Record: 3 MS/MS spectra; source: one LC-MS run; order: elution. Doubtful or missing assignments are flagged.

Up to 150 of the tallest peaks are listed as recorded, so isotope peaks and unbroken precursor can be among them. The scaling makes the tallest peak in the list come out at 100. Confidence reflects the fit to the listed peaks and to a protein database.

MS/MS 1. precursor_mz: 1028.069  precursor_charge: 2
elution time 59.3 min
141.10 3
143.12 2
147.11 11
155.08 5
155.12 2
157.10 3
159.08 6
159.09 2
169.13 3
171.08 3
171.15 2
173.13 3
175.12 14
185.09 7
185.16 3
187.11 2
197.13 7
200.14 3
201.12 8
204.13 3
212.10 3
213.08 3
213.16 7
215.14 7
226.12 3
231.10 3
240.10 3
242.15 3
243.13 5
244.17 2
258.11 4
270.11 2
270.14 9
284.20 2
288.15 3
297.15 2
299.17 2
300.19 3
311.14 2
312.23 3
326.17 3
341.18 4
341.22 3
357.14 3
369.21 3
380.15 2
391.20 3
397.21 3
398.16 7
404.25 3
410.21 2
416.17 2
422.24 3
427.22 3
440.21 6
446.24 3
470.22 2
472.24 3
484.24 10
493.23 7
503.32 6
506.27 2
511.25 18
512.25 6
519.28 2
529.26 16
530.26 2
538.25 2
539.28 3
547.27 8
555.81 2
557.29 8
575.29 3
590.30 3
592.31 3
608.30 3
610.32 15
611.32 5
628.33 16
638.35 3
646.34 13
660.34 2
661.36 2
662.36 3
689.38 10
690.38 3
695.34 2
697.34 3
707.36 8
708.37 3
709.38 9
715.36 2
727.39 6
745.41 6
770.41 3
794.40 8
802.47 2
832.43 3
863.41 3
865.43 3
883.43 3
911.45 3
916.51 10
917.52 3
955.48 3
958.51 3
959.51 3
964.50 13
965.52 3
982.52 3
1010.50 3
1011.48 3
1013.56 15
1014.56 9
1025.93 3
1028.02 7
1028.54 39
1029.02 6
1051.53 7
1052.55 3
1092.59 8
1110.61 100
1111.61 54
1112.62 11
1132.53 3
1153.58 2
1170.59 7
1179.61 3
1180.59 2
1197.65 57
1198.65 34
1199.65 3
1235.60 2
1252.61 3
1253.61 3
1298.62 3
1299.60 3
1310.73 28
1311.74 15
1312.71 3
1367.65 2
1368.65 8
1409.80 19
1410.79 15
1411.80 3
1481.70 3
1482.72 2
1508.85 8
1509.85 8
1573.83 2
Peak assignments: 147.11 y1, 404.25 y4, 503.32 y5, 689.38 y7, 802.47 y8, 916.51 y10, 1013.56 y11, 1110.61 y12, 555.81 y12^2, 1197.65 y13, 1310.73 y14, 1409.80 y15, 1508.85 y16, 159.08 b2, 547.27 b6, 646.34 b7, 745.41 b8, 300.19 y3-NH3, 416.17 b5-H2O, 529.26 b6-H2O, 628.33 b7-H2O, 727.39 b8-H2O, 155.08 int. PG, 157.10 int. SP-CO, 173.13 int. SL-CO, 185.09 int. SP, 185.16 int. LV-CO, 187.11 int. VS, 201.12 int. SL, 212.10 int. PGG, 213.16 int. LV, 270.14 int. SSL-H2O, 288.15 int. SSL, 312.23 int. LVV, 422.24 int. PPGGI, 511.25 int. PGGIGE, 512.25 int. PGGIGE+i, 530.26 b6-H2O+i, 690.38 y7+i, 917.52 y10+i, 1014.56 y11+i, 1111.61 y12+i, 1112.62 y12+2i, 1198.65 y13+i, 1199.65 y13+2i, 1311.74 y14+i, 1410.79 y15+i, 1411.80 y15+2i, 1509.85 y16+i
Sequence: ASTSSLVVISPPGGIGEVSAVK
Confidence in the match: 0.99
Modifications: none | Chemical formula: C90H155N23O31 | Cleavage: one end was not made by the enzyme

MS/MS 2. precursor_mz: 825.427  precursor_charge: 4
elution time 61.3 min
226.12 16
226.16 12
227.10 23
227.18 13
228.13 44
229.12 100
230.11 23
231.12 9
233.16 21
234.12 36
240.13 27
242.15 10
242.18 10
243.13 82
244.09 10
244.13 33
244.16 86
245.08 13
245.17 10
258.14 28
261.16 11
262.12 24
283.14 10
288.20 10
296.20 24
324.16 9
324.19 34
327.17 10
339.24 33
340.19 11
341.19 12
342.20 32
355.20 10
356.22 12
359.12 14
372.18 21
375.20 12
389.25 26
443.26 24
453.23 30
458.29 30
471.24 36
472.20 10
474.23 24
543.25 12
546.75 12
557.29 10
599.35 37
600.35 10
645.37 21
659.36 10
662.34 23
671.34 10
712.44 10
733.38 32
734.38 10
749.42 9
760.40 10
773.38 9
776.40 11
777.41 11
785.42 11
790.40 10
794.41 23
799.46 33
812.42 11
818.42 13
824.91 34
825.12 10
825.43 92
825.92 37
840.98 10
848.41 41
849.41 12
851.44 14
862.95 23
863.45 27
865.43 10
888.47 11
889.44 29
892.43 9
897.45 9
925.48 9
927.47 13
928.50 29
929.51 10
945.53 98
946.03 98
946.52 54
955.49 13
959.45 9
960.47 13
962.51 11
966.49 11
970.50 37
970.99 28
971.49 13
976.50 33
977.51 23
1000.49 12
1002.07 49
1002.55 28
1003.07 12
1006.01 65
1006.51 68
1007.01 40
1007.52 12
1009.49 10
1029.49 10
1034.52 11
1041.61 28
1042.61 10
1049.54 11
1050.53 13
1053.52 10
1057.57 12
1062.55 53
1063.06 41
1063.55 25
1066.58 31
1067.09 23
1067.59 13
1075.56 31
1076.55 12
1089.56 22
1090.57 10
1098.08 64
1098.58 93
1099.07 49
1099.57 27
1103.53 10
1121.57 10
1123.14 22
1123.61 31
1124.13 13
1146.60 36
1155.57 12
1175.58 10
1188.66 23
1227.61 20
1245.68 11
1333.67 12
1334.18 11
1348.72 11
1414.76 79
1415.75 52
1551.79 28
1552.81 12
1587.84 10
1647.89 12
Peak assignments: 389.25 y3, 662.34 y6, 733.38 y7, 848.41 y8, 976.50 y9, 1146.60 y11, 1245.68 y12, 1587.84 y15, 794.41 y15^2, 862.95 y16^2, 970.50 y18^2, 1006.01 y19^2, 1062.55 y20^2, 1098.08 y21^2, 1333.67 y25^2, 889.44 y25^3, 258.14 b3, 372.18 b4, 1103.53 b10, 1076.55 b20^2, 244.13 y4-NH3^2, 785.42 y15-H2O^2, 1089.56 y21-NH3^2, 240.13 b3-H2O, 230.11 int. ATG, 375.20 int. NFL, 472.20 int. LDEN, 734.38 y7+i, 849.41 y8+i, 863.45 y16^2+i, 970.99 y18^2+i, 971.49 y18^2+2i, 977.51 y9+i, 1006.51 y19^2+i, 1007.01 y19^2+2i, 1063.06 y20^2+i, 1063.55 y20^2+2i, 1098.58 y21^2+i, 1334.18 y25^2+i
Sequence: TGVNFLDENIAIASQHENVVGLKDATGDLTR with an M+1 precursor
Confidence in the match: 0.99
Modifications: none | Chemical formula: C141H229N41O50

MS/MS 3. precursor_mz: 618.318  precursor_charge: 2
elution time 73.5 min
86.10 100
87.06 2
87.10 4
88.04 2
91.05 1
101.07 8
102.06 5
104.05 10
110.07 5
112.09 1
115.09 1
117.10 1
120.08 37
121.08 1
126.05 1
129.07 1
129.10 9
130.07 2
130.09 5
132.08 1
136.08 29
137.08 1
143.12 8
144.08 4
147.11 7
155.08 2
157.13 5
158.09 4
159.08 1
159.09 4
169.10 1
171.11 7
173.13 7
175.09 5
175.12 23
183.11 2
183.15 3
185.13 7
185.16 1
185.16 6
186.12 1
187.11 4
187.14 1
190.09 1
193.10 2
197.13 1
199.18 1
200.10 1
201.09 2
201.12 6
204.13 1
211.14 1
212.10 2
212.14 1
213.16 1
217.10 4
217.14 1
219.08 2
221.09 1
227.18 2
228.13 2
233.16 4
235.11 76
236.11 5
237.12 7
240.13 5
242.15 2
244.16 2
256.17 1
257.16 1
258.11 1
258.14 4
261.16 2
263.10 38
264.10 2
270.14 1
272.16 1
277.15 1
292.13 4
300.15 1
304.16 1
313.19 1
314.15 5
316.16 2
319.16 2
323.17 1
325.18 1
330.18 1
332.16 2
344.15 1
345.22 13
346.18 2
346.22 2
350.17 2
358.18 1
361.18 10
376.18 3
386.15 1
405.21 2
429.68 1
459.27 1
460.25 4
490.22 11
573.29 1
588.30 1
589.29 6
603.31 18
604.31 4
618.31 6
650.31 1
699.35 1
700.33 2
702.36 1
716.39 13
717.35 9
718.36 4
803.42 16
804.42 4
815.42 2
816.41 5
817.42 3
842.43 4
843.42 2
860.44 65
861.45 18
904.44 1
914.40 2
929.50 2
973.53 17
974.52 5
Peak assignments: 175.12 y1, 361.18 y2, 490.22 y3, 603.31 y4, 716.39 y5, 803.42 y6, 860.44 y7, 973.53 y8, 263.10 b2, 376.18 b3, 158.09 y1-NH3, 344.15 y2-NH3, 842.43 y7-H2O, 843.42 y7-NH3, 358.18 b3-H2O, 88.04 a1, 235.11 a2, 618.31 parent^2, 143.12 int. LG-CO, 171.11 int. LG, 173.13 int. SL-CO, 183.11 int. SL-H2O, 199.18 int. LL-CO, 201.12 int. SL, 227.18 int. LL, 233.16 int. FL-CO, 240.13 int. LGS-H2O, 258.14 int. LGS, 261.16 int. FL, 405.21 int. FLGS, 86.10 Imm-L/I, 102.06 Imm-E, 112.09 Imm-R-NH3, 120.08 Imm-F, 87.10 Imm-L/I+i, 121.08 Imm-F+i, 236.11 a2+i, 264.10 b2+i, 604.31 y4+i, 804.42 y6+i, 861.45 y7+i, 974.52 y8+i
Sequence: DFLGSLLEE[+57.0215]R
Confidence in the match: 0.70
Also possible: anything else, probability 0.30

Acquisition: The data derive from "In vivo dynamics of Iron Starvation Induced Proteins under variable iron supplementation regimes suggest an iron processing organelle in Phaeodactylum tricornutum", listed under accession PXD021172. The specimen is from Phaeodactylum tricornutum. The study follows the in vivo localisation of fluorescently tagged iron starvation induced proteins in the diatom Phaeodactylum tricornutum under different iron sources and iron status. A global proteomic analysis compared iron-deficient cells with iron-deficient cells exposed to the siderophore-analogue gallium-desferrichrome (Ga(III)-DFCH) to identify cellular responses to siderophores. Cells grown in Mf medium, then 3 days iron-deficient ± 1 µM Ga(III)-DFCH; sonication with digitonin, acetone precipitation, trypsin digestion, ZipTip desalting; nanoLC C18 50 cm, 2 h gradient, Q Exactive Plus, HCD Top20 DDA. The sample: material: cells. The digest was prepared with trypsin. The data come from Q Exactive Plus.